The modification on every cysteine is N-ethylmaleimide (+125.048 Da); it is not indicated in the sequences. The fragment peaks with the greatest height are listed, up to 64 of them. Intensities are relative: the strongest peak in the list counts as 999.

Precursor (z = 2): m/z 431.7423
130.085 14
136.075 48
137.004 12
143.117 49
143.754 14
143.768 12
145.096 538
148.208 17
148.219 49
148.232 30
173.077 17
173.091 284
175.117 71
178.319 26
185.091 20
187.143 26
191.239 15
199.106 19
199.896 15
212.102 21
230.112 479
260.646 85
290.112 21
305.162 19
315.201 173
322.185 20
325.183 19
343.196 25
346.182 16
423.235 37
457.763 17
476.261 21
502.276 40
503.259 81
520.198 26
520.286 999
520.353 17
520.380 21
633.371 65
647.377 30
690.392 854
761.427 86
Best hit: TAGLPTFR
Confidence: 99%
Molecular formula: C39H63N11O11
Monoisotopic mass: 861.4709 Da
Mass error: -0.9 ppm
Share of listed intensity explained: 88%
Cleavages seen: 7 of 7
Precursor neutral mass: 861.470 Da
Marked peaks:
m/z 520.286: y_4
m/z 690.392: y_6
m/z 145.096: a_2
m/z 230.112: b_3
m/z 173.091: b_2
m/z 315.201: a_4
m/z 761.427: y_7
m/z 260.646: y_4++
m/z 503.259: y_4-NH3
m/z 175.117: y_1
m/z 633.371: y_5
m/z 502.276: y_4-H2O
m/z 423.235: y_3
m/z 343.196: b_4
m/z 212.102: b_3-H2O
m/z 322.185: y_2
m/z 305.162: y_2-NH3
m/z 325.183: b_4-H2O
m/z 199.106: internal PT

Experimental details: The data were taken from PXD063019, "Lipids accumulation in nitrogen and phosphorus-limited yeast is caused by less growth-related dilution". Species in the dataset: Yarrowia lipolytica and Rhodotorula toruloides. Experimental condition: strain: IFO0880; material: cells; method: label-free data-dependent acquisition, Orbitrap Fusion Lumos. The digestion used trypsin. Fragmentation | HCD.